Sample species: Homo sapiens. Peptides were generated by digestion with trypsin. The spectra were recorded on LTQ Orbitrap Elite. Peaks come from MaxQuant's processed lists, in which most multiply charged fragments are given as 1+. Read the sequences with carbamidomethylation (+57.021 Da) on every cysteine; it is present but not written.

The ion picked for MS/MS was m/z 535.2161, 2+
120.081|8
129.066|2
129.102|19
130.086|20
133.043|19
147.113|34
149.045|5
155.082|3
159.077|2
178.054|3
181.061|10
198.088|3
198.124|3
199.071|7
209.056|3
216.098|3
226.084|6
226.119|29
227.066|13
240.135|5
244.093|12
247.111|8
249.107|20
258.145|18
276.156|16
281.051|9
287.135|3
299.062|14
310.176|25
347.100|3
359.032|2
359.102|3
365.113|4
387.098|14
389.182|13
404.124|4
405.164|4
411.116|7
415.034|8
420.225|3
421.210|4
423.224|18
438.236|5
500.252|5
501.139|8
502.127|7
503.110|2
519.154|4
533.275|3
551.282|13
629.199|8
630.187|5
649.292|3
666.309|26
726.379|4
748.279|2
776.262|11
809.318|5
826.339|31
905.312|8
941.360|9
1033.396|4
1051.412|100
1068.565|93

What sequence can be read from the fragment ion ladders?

At charge 2+, a precursor m/z of 535.2161 gives a neutral mass of 1068.418 Da.

y series, read from the C-terminus, starting from water plus a proton (19.018):
y1 147.113: +128.095 = K
y2 276.156: +129.043 = E
y3 423.224: +147.068 = F
y4 551.282: +128.058 = Q
y5 666.309: +115.027 = D
y6 826.339: +160.030 = C(+57.02)
y7 941.360: +115.021 = perhaps D
From the end of the y ladder to the whole peptide (MH+): 128.06 = Q

b fragments, read from the N-terminus, starting with one proton (1.007):
b2 244.093: +243.086 = a gap that could be D + Q, or E + N, or G + W
b3 404.124: +160.031 = C(+57.02)
b4 519.154: +115.030 = D

That gives Q[gap 115.021]CDQFEK; these steps do not settle the rest.

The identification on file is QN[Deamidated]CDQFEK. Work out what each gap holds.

N[Deamidated] accounts for the 115.021 gap (calc. 115.027).
The peptide's calculated mass is 1068.418 Da.

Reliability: 99%
Peak labels:
ion	m/z
y1	147.113
y2	276.156
y3	423.224
y4	551.282
y5	666.309
y6	826.339
y7	941.360
b2	244.093
b3	404.124
b4	519.154
y1-H2O	129.102
y1-NH3	130.086
y2-H2O	258.145
y4-H2O	533.275
y6-NH3	809.318
y6-NH3 2+	405.164
b2-H2O	226.084
b2-NH3	227.066
b3-NH3	387.098
b4-H2O	501.139
b4-NH3	502.127
b5-H2O	629.199
b5-NH3	630.187
b6-H2O	776.262
b7-H2O	905.312
a2	216.098
F immonium	120.081
C(cam) immonium	133.043